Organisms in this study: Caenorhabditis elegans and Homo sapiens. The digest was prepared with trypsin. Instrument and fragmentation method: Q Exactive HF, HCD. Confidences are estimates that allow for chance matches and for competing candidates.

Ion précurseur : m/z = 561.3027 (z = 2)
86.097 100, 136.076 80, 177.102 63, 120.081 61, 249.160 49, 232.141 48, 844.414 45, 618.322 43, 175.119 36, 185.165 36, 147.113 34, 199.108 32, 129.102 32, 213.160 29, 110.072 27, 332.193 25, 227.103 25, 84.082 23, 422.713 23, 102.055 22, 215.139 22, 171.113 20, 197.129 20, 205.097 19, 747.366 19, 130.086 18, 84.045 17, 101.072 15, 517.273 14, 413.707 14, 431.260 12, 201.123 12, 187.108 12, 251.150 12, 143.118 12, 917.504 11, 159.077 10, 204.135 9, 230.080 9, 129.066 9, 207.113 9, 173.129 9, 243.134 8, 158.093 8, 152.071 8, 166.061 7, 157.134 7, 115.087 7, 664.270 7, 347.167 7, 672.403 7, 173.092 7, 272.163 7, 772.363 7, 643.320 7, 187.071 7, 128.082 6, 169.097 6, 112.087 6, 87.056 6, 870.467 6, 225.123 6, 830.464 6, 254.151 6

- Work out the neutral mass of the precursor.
  1120.591 Da. Working: subtract the proton mass 1.00728 from the m/z, then multiply by 2.

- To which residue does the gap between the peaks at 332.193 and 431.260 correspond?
  A residue mass of 99.068, that of valine (V), matches the observed gap of 99.067.

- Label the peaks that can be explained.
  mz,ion
84.045,Q-NH3 immonium
84.082,K-NH3 immonium
86.097,L/I immonium
101.072,Q immonium
120.081,F immonium
129.102,y1-H2O
130.086,y1-NH3
147.113,y1
177.102,a2
205.097,b2
332.193,y3
431.260,y4
672.403,y6
917.504,y9

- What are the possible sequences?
  1) GFSGTQLVGQK - 0.99
Probably co-isolated: YIPETGIDGR [z=2] - y1 175.119, y2 232.141, y3 347.167, y5 517.273, y6 618.322, y7 747.366, y8 844.414